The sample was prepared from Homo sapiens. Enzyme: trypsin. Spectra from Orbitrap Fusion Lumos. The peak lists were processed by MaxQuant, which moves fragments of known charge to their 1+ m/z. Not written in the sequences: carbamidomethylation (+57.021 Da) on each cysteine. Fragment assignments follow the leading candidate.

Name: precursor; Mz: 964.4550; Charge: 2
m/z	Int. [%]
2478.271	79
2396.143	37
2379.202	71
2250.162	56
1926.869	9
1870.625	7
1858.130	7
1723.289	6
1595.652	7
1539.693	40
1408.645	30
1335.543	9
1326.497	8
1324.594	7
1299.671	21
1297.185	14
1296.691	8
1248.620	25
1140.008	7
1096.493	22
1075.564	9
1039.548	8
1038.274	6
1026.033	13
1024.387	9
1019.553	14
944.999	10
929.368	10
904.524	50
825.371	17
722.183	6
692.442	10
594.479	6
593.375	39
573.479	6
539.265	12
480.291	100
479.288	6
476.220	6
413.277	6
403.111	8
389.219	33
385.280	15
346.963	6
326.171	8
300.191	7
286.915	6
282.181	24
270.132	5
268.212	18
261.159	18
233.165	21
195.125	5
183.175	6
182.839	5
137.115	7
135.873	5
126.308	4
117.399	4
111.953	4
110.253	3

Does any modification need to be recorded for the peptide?
Yes, this peptide carries a heavy SILAC label on K16.

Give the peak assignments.
ion	m/z
y2 +LK[+8.0142]	268.212
y4 +PD	480.291
y5 +L	593.375
y6 +V	692.442
y8 +PD	904.524
y9 +D	1019.553
y11 +ND	1248.620
y12 +C	1408.645
y13 +M	1539.693
b2 +FL	261.159
b3 +Q	389.219
b8	1024.387
b11 +PDV	1335.543
y1-H2O	137.115
y14-H2O 2+	825.371
a2	233.165
int(LPD)	326.171

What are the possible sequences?
FLQMCNDDPDVLPDLK[+8.0142] (prob. 0.99)

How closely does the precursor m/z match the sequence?
Error in ppm: +0.4 (calculated m/z 964.4546).

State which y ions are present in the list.
y2, y4, y5, y6, y8, y9, y11, y12 and y13.

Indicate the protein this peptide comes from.
2-oxoglutarate dehydrogenase complex component E1 (OGDH, Q02218), residues 798 to 813.